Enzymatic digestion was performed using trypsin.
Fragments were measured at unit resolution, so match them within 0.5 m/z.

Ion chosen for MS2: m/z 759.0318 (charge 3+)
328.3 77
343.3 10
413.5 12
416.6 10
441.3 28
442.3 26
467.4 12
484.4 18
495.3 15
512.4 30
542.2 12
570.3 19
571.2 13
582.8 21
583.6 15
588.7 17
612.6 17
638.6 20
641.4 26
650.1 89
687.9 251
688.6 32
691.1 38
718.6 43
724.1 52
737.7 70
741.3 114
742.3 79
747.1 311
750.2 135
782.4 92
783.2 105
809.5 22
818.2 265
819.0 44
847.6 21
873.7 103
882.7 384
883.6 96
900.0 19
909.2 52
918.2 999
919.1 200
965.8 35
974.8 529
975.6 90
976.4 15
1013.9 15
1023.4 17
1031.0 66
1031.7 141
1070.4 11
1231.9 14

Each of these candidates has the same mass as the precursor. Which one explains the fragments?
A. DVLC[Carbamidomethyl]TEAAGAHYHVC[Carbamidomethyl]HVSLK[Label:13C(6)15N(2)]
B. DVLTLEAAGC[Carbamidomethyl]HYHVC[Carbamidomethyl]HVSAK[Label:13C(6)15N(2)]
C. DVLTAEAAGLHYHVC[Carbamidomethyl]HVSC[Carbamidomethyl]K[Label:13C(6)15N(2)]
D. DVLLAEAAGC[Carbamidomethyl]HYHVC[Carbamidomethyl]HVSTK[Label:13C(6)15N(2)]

Which one? D, DVLLAEAAGC[Carbamidomethyl]HYHVC[Carbamidomethyl]HVSTK[Label:13C(6)15N(2)]. Matched b and y fragment ions: 4 for A, 5 for B, 6 for C and 17 for D.

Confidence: high
Interpreted peaks: [(918.2, "y16++"), (974.8, "y17++"), (882.7, "y15++"), (747.1, "y12++"), (818.2, "y14++"), (687.9, "y18+++"), (783.2, "b8"), (873.7, "y15-H2O++"), (782.4, "y13++"), (650.1, "y17+++"), (328.3, "b3"), (1031.0, "y18++"), (718.6, "y11++"), (512.4, "b5"), (441.3, "b4"), (641.4, "b6")]